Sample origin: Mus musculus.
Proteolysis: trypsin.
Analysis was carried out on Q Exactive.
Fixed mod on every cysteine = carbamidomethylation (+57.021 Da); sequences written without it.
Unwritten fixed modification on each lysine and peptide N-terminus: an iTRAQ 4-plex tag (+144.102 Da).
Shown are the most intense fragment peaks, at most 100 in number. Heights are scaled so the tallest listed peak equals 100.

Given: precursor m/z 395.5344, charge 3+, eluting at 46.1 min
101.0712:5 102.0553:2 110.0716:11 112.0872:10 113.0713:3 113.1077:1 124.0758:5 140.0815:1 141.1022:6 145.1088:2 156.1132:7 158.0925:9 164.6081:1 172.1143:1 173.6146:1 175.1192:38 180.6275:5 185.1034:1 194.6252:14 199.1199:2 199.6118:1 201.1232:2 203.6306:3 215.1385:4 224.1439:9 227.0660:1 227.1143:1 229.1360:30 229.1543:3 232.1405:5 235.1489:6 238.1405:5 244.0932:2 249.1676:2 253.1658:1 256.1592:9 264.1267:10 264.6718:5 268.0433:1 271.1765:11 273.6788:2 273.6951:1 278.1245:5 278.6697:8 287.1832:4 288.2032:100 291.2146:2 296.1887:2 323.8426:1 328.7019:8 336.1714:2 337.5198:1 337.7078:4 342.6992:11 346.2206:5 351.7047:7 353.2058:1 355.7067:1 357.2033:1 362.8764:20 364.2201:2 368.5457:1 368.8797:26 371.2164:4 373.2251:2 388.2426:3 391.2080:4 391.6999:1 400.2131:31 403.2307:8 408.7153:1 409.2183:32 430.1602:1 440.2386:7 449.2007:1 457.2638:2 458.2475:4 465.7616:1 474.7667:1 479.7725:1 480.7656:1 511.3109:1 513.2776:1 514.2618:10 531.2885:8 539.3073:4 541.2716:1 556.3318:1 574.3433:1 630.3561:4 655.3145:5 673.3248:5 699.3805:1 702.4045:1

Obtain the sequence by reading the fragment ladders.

The precursor, m/z 395.5344 with charge state 3+, has neutral mass 1183.581 Da.

y series, read from the C-terminus, beginning at water plus a proton (19.018):
y1 175.1192: +156.1014 = R
y2 288.2032: +113.0840 = L/I
y3 403.2307: +115.0275 = D
y4 531.2885: +128.0578 = Q
y5 630.3561: +99.0676 = V
Remaining mass between the last y ion and MH+: 554.23 = unidentified residues

b series | from N-terminus | start H+ (1.007):
b1 232.1405: +231.1332 = S with the terminal +144.10
b2 388.2426: +156.1021 = R

Given the precursor mass, the b ion at 388.2426 and the y ion at 630.3561 break bonds that are 167.00 apart: S(+79.97)

The match is SRS[Phospho]VQDLR (calculated mass 1183.583 Da). The ladders do not distinguish L from I.

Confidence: firm, 99%
Marked peaks:
- Q immonium, 101.0712
- R-NH3 immonium, 112.0872
- tag ion, 145.1088
- y1-NH3, 158.0925
- y1, 175.1192
- b2²⁺, 194.6252
- b3-H3PO4²⁺, 229.1360
- b1, 232.1405
- int(QD), 244.0932
- y2-NH3, 271.1765
- b3²⁺, 278.1245
- b4-H3PO4²⁺, 278.6697
- y2, 288.2032
- b5-H3PO4²⁺, 342.6992
- precursor-H3PO4³⁺, 362.8764
- b2-NH3, 371.2164
- b2, 388.2426
- b6-H3PO4²⁺, 400.2131
- y3, 403.2307
- b6²⁺, 449.2007
- b3-H3PO4, 457.2638
- y4-H2O, 513.2776
- y4-NH3, 514.2618
- y4, 531.2885
- b4-H3PO4, 556.3318
- y5, 630.3561
- y6-H3PO4, 699.3805